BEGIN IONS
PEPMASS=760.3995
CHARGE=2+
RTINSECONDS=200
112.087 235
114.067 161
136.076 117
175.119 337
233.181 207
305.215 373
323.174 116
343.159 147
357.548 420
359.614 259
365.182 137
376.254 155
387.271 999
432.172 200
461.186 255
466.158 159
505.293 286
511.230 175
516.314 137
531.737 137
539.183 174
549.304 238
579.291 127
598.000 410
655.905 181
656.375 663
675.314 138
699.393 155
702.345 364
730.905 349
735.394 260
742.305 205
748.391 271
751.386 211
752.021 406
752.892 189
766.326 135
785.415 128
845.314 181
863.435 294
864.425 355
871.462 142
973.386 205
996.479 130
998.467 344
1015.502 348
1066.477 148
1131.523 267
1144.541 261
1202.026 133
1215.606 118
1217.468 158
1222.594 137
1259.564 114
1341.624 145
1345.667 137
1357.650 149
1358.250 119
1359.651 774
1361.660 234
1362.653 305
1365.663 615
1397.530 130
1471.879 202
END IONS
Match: (tmtpro)-AETEEGPDVLR
Confidence: 0.99
Other contenders: none
Intensity explained: 31%; Bond coverage: 6 of 10; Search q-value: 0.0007; From protein: Protein transport protein Sec23A (SEC23A, Q15436); Location: 534-544; Species: Homo sapiens
Labelled peaks: 112.09 [imm R-NH3]; 175.12 [y1]; 305.22 [whole tag]; 376.25 [b1]; 387.27 [y3]; 505.29 [b2]; 656.38 [y6]; 751.39 [precursor-H2O++]; 785.42 [y7]; 864.43 [b5]; 998.47 [y9-NH3]; 1015.50 [y9]; 1144.54 [y10]; 1345.67 [b10]

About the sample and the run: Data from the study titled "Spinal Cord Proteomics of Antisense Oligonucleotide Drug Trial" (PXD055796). Sample from Homo sapiens. Post-mortem spinal cord tissue from C9orf72 ALS patients treated with the antisense oligonucleotide BIIB078, untreated C9orf72 ALS cases and controls was profiled by global proteomics to assess target engagement and proteome changes. Samples were TMT-multiplexed in two batches, each fractionated offline by high-pH reversed-phase chromatography. Sample conditions: run type: fraction series; material: spinal cord tissue; extract: high-pH reversed-phase peptide fraction; fraction: 23. Peptides were generated by digestion with trypsin. Acquisition details: instrument Orbitrap Astral, fragmentation HCD.